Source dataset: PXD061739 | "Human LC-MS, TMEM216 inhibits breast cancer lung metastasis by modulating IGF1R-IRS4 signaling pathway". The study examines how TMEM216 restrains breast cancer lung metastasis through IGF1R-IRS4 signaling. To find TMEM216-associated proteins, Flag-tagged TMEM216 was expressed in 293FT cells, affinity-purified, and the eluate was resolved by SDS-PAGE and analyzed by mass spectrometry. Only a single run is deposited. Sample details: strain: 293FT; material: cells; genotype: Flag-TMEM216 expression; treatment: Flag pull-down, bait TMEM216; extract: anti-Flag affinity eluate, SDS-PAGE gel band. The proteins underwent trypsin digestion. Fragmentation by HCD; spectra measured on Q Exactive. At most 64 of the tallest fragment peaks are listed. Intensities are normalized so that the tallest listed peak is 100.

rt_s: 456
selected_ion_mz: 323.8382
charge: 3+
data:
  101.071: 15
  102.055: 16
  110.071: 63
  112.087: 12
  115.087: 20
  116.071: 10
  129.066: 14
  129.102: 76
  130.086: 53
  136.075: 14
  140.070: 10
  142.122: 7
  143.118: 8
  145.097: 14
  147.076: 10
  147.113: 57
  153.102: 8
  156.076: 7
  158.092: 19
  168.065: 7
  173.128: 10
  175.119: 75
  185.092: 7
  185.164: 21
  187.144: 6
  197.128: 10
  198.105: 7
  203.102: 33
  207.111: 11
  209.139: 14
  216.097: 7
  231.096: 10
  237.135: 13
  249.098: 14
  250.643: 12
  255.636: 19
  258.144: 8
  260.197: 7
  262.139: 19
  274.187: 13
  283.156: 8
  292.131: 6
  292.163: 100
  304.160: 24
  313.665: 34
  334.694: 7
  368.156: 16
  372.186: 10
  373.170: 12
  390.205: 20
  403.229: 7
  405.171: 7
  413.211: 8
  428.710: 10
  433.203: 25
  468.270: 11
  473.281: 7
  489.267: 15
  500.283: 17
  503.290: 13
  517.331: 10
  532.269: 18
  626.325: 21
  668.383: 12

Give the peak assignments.
147.113 is y1 +K; 262.139 is y2 +D; 489.267 is y4 +VQ; 626.325 is y5 +H; 313.665 is y5++; 428.710 is y7++ +TE; 129.102 is y1-H2O; 130.086 is y1-NH3; 372.186 is y3-H2O; 373.170 is y3-NH3; 197.128 is b2-H2O; 187.144 is a2; 368.156 is int. TEH; 101.071 is imm(Q); 102.055 is imm(E); 110.071 is imm(H)

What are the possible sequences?
1) LTEHVQDK | 99%

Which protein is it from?
Glycerol-3-phosphate acyltransferase 4 (GPAT4, Q86UL3), residues 305 to 312.

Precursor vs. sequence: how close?
The error is +0.1 ppm relative to the theoretical m/z of 323.8382.

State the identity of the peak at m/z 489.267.
Ion y4 is the peak at m/z 489.267: the last 4 residues (VQDK), charge 1+.

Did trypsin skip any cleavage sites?
None.